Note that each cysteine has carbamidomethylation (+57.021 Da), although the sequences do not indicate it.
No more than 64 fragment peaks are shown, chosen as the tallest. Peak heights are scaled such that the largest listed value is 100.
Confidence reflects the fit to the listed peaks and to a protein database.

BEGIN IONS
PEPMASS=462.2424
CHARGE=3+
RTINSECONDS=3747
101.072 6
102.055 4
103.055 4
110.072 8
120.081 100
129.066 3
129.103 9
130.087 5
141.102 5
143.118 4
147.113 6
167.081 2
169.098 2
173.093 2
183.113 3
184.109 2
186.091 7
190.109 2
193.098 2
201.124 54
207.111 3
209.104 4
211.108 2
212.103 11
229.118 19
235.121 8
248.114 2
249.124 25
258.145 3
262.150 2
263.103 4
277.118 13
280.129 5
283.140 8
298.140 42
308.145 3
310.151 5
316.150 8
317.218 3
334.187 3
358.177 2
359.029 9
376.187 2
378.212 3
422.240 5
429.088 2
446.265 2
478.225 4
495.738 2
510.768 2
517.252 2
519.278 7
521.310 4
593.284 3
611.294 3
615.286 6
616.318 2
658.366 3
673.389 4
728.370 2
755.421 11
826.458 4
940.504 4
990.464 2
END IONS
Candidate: FEAPNAPHVFQK
Confidence: probable
Elemental formula: C65H93N17O17; Precursor mass error: +8.5 ppm; Bonds covered: 9 of 11; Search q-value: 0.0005; Neutral mass: 1383.705 Da; Peptide ends: one end was not made by the enzyme; Order not shown by the fragments: F1-E2, F10-Q11
Interpreted peaks:
101.072,imm(Q)
102.055,imm(E)
110.072,imm(H)
120.081,imm(F)
129.103,y1-H2O
130.087,y1-NH3
141.102,internal AP-CO
147.113,y1
169.098,internal AP
184.109,internal PN-CO
212.103,internal PN
235.121,internal PH
249.124,a2
258.145,y2-NH3
277.118,b2
280.129,internal EAP-H2O
283.140,internal APN
298.140,internal EAP
334.187,internal PHV
378.212,y6++
422.240,y3
510.768,y9-NH3++
517.252,internal PNAPH
519.278,y9++
521.310,y4
611.294,b11-NH3++
616.318,internal PNAPHV
658.366,y5
755.421,y6
826.458,y7
940.504,y8

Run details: Proteolysis: trypsin. Spectra were acquired by HCD fragmentation; the instrument was Q Exactive HF.